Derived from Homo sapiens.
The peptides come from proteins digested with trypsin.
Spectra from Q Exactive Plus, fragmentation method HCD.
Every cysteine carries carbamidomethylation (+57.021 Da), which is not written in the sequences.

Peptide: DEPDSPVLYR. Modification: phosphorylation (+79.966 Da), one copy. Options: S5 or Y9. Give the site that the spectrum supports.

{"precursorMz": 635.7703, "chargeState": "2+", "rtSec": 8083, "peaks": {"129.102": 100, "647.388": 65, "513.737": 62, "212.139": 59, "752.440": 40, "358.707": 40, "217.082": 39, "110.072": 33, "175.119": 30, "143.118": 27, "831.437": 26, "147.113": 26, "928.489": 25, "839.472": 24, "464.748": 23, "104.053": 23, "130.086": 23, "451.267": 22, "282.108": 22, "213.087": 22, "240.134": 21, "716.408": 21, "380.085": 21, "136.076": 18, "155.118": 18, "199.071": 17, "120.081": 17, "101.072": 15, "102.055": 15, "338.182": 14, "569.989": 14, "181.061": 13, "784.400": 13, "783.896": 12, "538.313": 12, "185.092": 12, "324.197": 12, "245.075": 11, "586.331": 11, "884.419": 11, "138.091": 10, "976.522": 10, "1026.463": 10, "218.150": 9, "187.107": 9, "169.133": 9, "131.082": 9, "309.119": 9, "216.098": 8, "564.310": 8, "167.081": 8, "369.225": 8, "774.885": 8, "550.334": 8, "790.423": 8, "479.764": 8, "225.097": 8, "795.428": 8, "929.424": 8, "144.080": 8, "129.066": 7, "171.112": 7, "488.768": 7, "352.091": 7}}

For y2 at 338.182, y3 at 451.267 and y5 at 647.388, S5 gives a match and placement on Y9 gives none. The modification is placed on S5, which gives DEPDS(+79.97)PVLYR.

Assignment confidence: 99%
Fragment ions:
102.055 → imm(E)
136.076 → imm(Y)
175.119 → y1
217.082 → a2
245.075 → b2
324.197 → y5^2+
338.182 → y2
358.707 → y6-H3PO4^2+
380.085 → PDS(+79.97) internal
451.267 → y3
464.748 → y8-H3PO4^2+
513.737 → y8^2+
550.334 → y4
647.388 → y5
716.408 → y6-H3PO4
831.437 → y7-H3PO4
928.489 → y8-H3PO4
1026.463 → y8